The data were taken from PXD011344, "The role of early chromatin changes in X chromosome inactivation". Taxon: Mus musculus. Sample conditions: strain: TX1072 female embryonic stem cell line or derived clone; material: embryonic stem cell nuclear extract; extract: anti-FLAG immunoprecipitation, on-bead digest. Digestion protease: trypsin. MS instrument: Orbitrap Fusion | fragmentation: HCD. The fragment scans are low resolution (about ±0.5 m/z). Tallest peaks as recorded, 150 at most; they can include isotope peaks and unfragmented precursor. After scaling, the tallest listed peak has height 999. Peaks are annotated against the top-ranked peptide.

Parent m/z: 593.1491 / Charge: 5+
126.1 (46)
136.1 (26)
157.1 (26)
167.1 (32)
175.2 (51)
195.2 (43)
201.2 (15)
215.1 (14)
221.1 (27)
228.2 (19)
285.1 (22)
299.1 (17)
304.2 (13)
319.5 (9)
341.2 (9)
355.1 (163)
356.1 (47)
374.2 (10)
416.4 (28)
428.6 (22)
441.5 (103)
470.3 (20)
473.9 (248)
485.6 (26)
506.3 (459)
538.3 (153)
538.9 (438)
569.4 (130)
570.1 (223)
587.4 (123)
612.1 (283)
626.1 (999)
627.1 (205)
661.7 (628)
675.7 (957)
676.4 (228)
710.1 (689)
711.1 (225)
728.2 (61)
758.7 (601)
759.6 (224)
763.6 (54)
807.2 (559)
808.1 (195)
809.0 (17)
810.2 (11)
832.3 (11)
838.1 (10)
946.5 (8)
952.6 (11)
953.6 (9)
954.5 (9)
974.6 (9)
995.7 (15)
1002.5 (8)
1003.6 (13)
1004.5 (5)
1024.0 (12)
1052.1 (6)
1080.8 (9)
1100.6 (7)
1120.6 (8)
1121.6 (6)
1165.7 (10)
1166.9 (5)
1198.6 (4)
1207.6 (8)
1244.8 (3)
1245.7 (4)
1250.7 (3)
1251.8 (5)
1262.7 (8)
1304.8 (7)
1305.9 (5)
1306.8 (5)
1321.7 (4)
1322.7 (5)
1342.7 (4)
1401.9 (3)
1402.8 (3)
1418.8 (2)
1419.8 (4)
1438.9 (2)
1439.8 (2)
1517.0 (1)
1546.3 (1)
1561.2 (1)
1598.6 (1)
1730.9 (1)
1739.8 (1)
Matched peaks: 175.2: y1, 416.4: y3, 661.7: y11^2, 710.1: y12^2, 758.7: y13^2, 506.3: y13^3, 807.2: y14^2, 538.3: y14^3, 587.4: b5, 428.6: b7^2, 485.6: b8^2, 626.1: b11^2, 675.7: b12^2, 157.1: y1-18, 763.6: b14-18^2, 569.4: b10^2 or b5-18
Assignment: RFPADLRLPALVPPPPPALRELELQR (prob. 99%)
Formula: C137H225N39O34; Calculated mass: 2960.7076 Da; Precursor error: +0.5 ppm; Bond coverage: 10 of 25; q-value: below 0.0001; Protein match: Unconventional myosin-XVIIIa (Myo18a, Q9JMH9); Species: Mus musculus; Order not shown by the fragments: R1-D5, L6-R7, P9-L11, P16-E23, L24-Q25